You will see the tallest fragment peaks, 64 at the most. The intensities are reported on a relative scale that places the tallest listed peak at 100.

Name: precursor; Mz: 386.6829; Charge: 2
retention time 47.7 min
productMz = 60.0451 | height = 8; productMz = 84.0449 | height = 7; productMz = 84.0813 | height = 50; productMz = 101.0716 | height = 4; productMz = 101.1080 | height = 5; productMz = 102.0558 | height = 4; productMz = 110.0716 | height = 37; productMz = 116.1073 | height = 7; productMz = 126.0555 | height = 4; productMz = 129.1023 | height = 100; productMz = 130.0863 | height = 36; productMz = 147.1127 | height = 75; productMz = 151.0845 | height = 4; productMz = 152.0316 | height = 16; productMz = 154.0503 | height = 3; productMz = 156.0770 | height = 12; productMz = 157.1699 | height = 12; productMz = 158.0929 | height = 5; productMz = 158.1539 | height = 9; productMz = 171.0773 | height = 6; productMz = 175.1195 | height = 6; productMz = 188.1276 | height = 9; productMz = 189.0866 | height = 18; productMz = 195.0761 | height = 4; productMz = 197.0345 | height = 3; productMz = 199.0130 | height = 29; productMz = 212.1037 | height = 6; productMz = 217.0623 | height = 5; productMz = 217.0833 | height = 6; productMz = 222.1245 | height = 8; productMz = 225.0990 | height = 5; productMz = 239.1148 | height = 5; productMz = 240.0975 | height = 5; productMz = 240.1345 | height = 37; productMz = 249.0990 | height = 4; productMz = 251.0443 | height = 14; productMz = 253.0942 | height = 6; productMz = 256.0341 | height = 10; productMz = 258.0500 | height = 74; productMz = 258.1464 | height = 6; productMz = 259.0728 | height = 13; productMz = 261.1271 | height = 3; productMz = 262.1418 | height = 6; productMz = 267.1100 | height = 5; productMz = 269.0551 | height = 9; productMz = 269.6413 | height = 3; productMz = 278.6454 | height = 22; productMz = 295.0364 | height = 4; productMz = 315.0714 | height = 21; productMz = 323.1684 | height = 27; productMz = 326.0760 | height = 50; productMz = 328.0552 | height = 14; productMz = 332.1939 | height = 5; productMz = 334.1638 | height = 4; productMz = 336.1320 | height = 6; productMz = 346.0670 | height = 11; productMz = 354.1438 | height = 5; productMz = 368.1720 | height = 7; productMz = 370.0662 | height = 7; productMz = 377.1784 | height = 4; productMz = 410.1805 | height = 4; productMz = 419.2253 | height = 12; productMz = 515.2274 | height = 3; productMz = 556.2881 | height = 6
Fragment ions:
- y1, 147.1127
- y3, 332.1939
- y4, 419.2253
- y5, 556.2881
- y5++, 278.6454
- b2, 217.0833
- b3, 354.1438
- y1-H2O, 129.1023
- y1-NH3, 130.0863
- y2-NH3, 258.1464
- y5-H2O++, 269.6413
- y6-H2O++, 334.1638
- b3-H2O, 336.1320
- a1, 60.0451
- a2, 189.0866
- internal HSGQ, 410.1805
- imm. E-H2O, 84.0449
- imm. K-NH3, 84.0813
- imm. Q, 101.0716
- imm. K, 101.1080
- imm. E, 102.0558
- imm. H, 110.0716
Best candidate: SEHSGQK
P(correct): 0.85
Next best: none found
Formula: C30H49N11O13 | Calculated mass: 771.3511 Da | Error: +0.2 ppm | Explained intensity: 46% | Bond coverage: 4 of 6 | Protein match: Enolase-phosphatase E1 (si:ch211-137a8.4, X1WH50) | Position in protein: 292-298 | Protein's organism: Danio rerio | Precursor neutral mass: 771.351 Da | Order not fixed by the main ion series: S1-E2, G5-Q6

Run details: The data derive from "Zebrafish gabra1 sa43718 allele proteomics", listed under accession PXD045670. Sample organism: Danio rerio. Sample details: material: whole brain homogenate. Digestion of the proteins employed trypsin. What were the spectra measured on? Q Exactive.